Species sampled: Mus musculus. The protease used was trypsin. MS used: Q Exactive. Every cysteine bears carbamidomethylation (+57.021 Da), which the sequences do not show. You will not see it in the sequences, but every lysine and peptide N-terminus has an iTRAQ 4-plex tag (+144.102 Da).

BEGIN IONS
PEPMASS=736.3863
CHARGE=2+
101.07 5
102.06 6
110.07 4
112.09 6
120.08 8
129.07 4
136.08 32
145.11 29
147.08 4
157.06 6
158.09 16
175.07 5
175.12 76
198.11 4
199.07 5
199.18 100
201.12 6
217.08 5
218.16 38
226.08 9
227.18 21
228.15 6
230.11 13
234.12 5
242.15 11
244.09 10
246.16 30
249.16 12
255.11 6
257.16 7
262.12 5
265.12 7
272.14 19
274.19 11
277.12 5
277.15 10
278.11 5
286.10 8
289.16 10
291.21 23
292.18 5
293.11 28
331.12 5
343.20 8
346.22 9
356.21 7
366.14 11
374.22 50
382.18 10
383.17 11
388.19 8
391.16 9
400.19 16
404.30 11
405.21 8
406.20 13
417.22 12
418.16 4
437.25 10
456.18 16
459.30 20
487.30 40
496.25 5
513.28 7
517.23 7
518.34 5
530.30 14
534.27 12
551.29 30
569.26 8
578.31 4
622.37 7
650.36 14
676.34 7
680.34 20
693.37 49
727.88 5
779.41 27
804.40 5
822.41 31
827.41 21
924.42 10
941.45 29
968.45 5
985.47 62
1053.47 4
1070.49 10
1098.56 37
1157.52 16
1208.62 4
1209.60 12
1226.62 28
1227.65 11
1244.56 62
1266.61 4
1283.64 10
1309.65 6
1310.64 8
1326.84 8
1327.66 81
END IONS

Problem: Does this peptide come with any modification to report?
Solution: No modifications to list.

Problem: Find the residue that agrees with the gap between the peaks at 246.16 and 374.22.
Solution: That is a gap of 128.06, so it matches glutamine (Q) (residue mass 128.06).

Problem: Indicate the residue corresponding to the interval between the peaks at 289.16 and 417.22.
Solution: Gap: 128.06 | Match: glutamine (Q) | Residue mass: 128.06

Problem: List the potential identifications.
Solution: TQLYEYLQNR, probability 99%

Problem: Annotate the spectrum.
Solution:
101.07	imm(Q)
102.06	imm(E)
112.09	imm(R-NH3)
136.08	imm(Y)
145.11	tag ion
158.09	y1-NH3
175.12	y1
218.16	a1
242.15	internal-QL
246.16	b1
249.16	internal-LY-CO
265.12	internal-YE-CO
272.14	y2-NH3
277.15	internal-LY
289.16	y2
293.11	internal-YE
346.22	a2
356.21	b2-H2O
374.22	b2
388.19	internal-LYE-H2O
400.19	y3-NH3
405.21	internal-QLY
406.20	internal-LYE
417.22	y3
456.18	internal-YEY
459.30	a3
487.30	b3
513.28	y4-NH3
530.30	y4
569.26	internal-LYEY
622.37	a4
650.36	b4
676.34	y5-NH3
693.37	y5
727.88	p-NH3^2+
779.41	b5
804.40	y6-H2O
822.41	y6
968.45	y7-NH3
985.47	y7
1098.56	y8
1209.60	y9-NH3
1226.62	y9

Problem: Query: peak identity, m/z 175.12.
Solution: That peak, m/z 175.12, is y1: the last residue (R), charge 1+.

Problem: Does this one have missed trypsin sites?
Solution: The peptide contains none.

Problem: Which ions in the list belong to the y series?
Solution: y1, y2, y3, y4, y5, y6, y7, y8 and y9.